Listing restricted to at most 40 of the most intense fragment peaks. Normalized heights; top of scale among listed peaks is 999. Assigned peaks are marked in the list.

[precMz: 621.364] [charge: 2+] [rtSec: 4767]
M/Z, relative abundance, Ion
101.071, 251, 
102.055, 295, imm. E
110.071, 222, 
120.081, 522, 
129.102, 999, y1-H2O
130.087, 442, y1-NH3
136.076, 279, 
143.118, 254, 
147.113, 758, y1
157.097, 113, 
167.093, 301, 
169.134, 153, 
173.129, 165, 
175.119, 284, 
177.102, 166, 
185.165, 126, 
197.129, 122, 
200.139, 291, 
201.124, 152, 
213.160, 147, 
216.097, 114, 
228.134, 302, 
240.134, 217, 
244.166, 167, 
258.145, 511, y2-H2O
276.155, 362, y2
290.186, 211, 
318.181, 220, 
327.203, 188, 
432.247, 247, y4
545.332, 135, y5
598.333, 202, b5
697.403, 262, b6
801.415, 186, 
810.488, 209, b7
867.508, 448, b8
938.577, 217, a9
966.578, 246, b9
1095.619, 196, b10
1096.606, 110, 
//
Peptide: (cam)-GRDIVVLGVEK
Confidence: very weak
Not ruled out: GRD(cam)IVVLGVEK (very weak)
Same sequence; the site is what is uncertain.

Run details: Organism: Homo sapiens. Sample conditions: material: skin stratum corneum (tape strip); clinical group: actinic keratosis lesion. Digest: trypsin. These are HCD spectra acquired on Q Exactive.